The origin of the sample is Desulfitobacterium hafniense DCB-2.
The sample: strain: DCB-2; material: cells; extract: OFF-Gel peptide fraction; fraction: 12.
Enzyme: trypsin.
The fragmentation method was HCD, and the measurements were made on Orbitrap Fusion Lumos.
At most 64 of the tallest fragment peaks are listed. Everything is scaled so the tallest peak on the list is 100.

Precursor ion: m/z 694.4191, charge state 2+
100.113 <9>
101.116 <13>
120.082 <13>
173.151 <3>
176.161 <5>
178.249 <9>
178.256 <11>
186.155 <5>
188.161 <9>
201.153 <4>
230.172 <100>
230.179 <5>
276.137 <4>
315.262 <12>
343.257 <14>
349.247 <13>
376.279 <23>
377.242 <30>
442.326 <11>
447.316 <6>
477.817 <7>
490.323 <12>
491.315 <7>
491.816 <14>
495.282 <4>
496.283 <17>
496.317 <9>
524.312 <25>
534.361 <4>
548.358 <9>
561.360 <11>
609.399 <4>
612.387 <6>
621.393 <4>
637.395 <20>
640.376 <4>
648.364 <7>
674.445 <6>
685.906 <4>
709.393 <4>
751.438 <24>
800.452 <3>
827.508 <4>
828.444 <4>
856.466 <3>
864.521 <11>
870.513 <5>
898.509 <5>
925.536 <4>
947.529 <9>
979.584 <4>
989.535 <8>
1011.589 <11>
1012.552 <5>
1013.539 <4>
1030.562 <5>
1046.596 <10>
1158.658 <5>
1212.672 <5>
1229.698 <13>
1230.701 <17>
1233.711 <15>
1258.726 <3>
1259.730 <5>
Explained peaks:
* 376.279 = y1+
* 490.323 = y2+
* 864.521 = y5+
* 1011.589 = y6+
* 377.242 = b1+
* 524.312 = b2+
* 637.395 = b3+
* 751.438 = b4+
* 898.509 = b5+
* 1012.552 = b6+
* 349.247 = a1+
* 496.317 = a2+
* 609.399 = a3+
* 870.513 = a5+
* 685.906 = precursor-NH3++
* 120.082 = imm(F)
* 230.172 = whole tag
Rank 1: (+229.16)-FFLNFNK(+229.16)
Certainty: 99%
Modifications: a TMT 6/10/11-plex tag on the N-terminus and a TMT 6/10/11-plex tag on K7; Molecular formula: C63[13C]8H104N12[15N]2O14; Calculated monoisotopic mass: 1386.8066 Da; Precursor error: +12.3 ppm; Bonds covered: 6 of 6; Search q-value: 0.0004; Organism: Desulfitobacterium hafniense